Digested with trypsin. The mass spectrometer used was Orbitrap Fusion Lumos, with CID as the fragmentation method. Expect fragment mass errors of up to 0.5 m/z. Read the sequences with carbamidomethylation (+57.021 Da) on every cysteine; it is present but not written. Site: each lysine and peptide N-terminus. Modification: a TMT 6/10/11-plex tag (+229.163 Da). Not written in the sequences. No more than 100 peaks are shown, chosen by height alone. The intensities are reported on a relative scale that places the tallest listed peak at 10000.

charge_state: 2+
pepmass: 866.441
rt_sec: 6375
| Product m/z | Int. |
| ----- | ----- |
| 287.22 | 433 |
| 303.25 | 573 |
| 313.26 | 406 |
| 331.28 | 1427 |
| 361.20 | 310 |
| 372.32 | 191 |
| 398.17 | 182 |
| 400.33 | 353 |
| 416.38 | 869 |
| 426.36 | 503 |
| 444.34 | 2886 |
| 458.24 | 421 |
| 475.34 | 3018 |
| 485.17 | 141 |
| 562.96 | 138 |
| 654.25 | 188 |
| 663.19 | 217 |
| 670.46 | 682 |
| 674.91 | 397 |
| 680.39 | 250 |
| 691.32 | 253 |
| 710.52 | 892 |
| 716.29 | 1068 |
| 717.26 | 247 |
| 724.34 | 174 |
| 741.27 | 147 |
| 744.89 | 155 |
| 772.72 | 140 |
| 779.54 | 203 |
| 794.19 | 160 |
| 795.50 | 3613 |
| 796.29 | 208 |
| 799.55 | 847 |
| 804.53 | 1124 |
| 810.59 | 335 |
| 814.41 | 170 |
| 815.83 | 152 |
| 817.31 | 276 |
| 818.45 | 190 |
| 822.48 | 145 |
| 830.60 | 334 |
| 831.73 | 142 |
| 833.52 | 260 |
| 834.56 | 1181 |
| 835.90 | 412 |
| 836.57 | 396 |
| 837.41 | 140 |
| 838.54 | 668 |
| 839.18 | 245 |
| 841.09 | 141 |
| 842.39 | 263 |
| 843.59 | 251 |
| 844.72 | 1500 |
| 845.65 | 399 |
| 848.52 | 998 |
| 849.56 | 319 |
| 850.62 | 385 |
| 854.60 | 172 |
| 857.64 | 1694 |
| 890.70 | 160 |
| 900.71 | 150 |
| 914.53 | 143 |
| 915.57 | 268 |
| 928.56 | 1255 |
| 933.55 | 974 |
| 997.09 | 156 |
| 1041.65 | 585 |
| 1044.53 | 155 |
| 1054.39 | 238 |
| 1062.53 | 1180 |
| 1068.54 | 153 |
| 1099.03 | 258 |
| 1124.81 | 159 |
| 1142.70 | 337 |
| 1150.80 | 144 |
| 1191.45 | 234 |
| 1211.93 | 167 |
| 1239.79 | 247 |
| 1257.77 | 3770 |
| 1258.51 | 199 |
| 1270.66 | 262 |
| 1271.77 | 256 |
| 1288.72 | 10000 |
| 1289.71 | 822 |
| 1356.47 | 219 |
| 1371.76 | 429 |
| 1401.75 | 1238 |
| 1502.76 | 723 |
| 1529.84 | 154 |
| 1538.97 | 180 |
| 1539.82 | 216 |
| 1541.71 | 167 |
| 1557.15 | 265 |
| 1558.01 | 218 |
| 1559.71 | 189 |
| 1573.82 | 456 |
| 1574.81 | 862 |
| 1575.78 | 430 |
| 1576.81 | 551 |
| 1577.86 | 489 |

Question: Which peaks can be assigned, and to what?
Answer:
y2 +WR	361.20
y3 +N	475.34
y5 +TD	691.32
y6 +L	804.53
y7 +E	933.55
y8 +E	1062.53
y10 +PE	1288.72
y11 +I	1401.75
b1 +T	331.28
b2 +I	444.34
b4 +PE	670.46
b5 +E	799.55
b6 +E	928.56
b7 +L	1041.65
b8 +T	1142.70
b9 +D	1257.77
b10 +N	1371.76
y7-H2O	915.57
y10-H2O	1270.66
b2-H2O	426.36
b9-H2O	1239.79
b11-H2O	1539.82
a1	303.25
a2	416.38
parent-H2O++	857.64
y10-H2O 13C	1271.77
y10 13C	1289.71

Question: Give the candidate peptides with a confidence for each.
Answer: TIPEEELTDNWR [99%]